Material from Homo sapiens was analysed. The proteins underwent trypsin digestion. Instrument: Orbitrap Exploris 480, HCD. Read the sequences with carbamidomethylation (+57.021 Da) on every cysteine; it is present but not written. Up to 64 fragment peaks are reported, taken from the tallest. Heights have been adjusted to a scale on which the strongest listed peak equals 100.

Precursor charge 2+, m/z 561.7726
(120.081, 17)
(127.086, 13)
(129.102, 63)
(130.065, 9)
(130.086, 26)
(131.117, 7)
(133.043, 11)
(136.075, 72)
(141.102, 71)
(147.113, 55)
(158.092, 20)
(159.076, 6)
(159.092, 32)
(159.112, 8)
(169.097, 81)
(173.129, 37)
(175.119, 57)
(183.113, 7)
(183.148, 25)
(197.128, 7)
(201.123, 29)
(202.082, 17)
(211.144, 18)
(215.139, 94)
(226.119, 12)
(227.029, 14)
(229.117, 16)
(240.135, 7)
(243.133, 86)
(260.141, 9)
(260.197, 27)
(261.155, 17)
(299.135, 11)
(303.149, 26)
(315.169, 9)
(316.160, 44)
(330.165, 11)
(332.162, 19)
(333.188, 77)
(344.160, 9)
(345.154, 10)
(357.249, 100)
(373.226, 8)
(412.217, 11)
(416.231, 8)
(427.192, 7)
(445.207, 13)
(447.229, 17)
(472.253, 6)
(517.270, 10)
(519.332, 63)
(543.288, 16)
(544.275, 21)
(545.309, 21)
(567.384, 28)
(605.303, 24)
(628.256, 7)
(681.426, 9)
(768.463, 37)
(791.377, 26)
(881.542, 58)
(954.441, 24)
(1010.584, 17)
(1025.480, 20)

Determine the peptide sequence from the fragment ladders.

The precursor m/z of 561.7726 at charge 2+ translates to a neutral mass of 1121.531 Da.

The y series is read from the C-terminus and starts from water plus a proton (19.018):
y1 147.113: +128.095 = K
y2 261.155: +114.042 = N
y3 447.229: +186.074 = W
y5 605.303: +158.074 = possibly A + S, or G + T (order not shown)
y6 791.377: +186.074 = W
y7 954.441: +163.064 = Y
y8 1025.480: +71.039 = A
Subtracting the last y ion from MH+: 97.06 = P

With a proton (1.007) as the starting point, the b ladder from the N-terminus reads:
b2 169.097: +168.090 = possibly A + P (order not shown)
b3 332.162: +163.065 = Y

From these steps alone: PAYW(158.074 Da)WNK.

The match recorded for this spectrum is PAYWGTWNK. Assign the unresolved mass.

GT weighs 158.069, for the gap of 158.074.
Calculated mass 1121.529 Da; observed 1121.531 Da.

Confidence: 99%
Labelled peaks: b2 at 169.10 | imm(Y) at 136.08 | a2 at 141.10 | y1-H2O at 129.10 | y1 at 147.11 | imm(W) at 159.09 | y6 at 791.38 | y1-NH3 at 130.09 | y5 at 605.30 | y7 at 954.44 | y8 at 1025.48 | b3 at 332.16 | y2 at 261.16 | y3 at 447.23 | internal WGT at 345.15